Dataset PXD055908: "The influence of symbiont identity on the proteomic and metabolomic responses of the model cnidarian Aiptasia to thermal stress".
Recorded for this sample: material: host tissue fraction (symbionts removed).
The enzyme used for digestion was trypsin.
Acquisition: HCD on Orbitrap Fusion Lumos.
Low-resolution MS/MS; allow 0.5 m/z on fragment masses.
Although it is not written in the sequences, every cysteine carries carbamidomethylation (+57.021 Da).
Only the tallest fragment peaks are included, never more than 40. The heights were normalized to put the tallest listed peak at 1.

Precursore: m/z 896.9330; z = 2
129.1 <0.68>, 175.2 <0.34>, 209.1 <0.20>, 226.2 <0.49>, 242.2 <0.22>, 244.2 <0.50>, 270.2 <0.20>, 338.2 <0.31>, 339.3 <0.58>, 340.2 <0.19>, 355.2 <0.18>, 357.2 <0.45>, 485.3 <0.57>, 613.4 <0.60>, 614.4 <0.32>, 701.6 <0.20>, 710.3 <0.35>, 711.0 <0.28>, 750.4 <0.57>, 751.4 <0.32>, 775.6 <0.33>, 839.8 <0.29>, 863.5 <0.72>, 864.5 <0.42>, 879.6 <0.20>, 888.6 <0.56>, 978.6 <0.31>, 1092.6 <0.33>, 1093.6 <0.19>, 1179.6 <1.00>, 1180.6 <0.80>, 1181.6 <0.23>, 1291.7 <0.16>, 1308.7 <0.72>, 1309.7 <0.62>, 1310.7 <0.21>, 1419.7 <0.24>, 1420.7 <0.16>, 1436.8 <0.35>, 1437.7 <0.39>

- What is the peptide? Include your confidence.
  DKLQESNDLHQFYR
Reliability: 99%

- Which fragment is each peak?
  y9+ = 1179.6 | y6+ = 863.5 | y10+ = 1308.7 | y10+ 13C = 1309.7 | y4+ = 613.4 | b3-H2O+ = 339.3 | y3+ or b4+ = 485.3 | y5+ = 750.4 | b2+ = 244.2 | b2-H2O+ = 226.2 | b3+ = 357.2 | y6+ 13C = 864.5 | b12-H2O+ = 1437.7 | y11+ = 1436.8 | y1+ = 175.2 | y12++ = 775.6 | y8+ = 1092.6 | y5+ 13C = 751.4 | y7+ = 978.6 | y2+ = 338.2 | y13++ = 839.8 | y11-NH3+ = 1419.7 | b6+ = 701.6 | y8+ 13C = 1093.6 | b11-NH3+ or y10-NH3+ = 1291.7 | y11-NH3+ 13C = 1420.7

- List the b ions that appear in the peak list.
  b2, b3 and b6.

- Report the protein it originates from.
  Spectrin alpha chain (A0A913XIN2), residues 1704 to 1717.

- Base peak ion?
  The signal at m/z 1179.6 is annotated y9+: the last 9 residues (SNDLHQFYR), charge 1+.